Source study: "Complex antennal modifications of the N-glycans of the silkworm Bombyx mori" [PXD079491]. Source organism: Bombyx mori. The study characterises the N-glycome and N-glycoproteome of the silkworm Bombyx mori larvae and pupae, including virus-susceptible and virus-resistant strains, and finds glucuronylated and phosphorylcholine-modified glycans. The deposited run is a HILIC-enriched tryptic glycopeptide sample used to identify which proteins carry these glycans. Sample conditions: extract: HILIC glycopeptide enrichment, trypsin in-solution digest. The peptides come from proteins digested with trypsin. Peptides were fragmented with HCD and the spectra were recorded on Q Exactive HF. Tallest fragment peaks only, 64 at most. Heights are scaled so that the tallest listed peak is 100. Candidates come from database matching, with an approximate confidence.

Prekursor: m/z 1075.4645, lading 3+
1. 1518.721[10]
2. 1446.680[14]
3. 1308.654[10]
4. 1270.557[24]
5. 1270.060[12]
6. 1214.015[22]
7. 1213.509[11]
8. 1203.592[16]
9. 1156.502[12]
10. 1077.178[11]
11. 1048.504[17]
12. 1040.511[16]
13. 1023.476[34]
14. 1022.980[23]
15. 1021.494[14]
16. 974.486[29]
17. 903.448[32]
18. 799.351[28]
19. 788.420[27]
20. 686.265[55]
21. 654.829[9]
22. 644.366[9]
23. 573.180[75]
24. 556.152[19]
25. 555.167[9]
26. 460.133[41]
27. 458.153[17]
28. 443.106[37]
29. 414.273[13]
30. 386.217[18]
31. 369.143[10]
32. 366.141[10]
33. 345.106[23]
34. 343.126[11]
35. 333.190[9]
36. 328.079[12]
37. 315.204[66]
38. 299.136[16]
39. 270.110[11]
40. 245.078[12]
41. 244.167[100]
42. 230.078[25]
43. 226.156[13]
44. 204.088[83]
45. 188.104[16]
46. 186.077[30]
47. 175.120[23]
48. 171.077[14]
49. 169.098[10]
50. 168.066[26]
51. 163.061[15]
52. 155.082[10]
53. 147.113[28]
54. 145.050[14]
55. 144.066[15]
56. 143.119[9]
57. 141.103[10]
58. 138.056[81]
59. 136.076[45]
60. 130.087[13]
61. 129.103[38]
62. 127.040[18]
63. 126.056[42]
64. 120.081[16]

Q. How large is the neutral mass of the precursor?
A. (m/z − 1.00728) × 3 = 3223.372 Da.

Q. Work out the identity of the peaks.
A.
m/z 129.103: y1-H2O+
m/z 130.087: y1-NH3+
m/z 136.076: imm Y
m/z 141.103: AP-CO internal
m/z 147.113: y1+
m/z 169.098: AP internal
m/z 226.156: y2-H2O+
m/z 230.078: DN internal
m/z 244.167: y2+
m/z 245.078: ED internal
m/z 315.204: y3+
m/z 343.126: b3+
m/z 345.106: DND internal
m/z 414.273: y4+
m/z 458.153: b4+
m/z 460.133: DNDD internal
m/z 555.167: b5-H2O+
m/z 556.152: b5-NH3+
m/z 573.180: b5+
m/z 644.366: y6+
m/z 686.265: b6+
m/z 788.420: y8+
m/z 799.351: b7+
m/z 903.448: y9+
m/z 974.486: y10+
m/z 1203.592: y12+
m/z 1213.509: y22++
m/z 1214.015: y22++ M+1
m/z 1270.060: y23++
m/z 1270.557: y23++ M+1
m/z 1446.680: y14+

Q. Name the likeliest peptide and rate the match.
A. [Acetyl]-ADNDDLLDYEDEEQADQQTADGSTEVAPK
Estimated probability: 99%

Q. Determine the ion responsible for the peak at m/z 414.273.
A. Ion: y4+. m/z: 414.273. Corresponds to the last 4 residues (VAPK), charge 1+.

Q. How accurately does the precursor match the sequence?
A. Calculation gives m/z 1075.4552, hence an error of +8.7 ppm.

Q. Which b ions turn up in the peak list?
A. b3, b4, b5, b6 and b7.